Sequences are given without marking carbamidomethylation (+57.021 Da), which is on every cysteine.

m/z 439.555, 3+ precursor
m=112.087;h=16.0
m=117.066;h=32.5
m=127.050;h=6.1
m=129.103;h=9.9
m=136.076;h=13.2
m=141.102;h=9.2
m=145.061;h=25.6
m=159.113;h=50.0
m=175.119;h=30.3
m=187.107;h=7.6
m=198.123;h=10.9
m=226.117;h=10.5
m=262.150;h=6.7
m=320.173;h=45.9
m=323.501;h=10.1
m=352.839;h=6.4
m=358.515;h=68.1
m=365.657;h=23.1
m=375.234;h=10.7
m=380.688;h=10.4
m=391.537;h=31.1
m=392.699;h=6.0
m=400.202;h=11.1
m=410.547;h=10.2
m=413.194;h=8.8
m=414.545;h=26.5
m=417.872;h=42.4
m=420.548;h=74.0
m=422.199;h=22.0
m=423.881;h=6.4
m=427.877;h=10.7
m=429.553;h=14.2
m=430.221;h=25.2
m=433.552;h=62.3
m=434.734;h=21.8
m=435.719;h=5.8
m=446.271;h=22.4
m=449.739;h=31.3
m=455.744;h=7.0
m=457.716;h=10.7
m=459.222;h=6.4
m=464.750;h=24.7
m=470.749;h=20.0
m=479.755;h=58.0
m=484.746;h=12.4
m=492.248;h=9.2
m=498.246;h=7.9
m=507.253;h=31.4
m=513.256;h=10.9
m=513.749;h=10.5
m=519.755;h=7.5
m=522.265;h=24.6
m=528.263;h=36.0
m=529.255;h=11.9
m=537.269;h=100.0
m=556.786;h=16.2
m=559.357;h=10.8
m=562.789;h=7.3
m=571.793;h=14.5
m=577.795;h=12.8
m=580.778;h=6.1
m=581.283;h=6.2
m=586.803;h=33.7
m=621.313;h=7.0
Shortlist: no reliable match
Precursor neutral mass: 1315.643 Da

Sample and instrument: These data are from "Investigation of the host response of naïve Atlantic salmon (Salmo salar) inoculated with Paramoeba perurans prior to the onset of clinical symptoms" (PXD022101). The analysed material came from Salmo salar. Experimental condition: material: blood serum. Digestion: trypsin. Mass spectrometer Q Exactive, fragmentation HCD.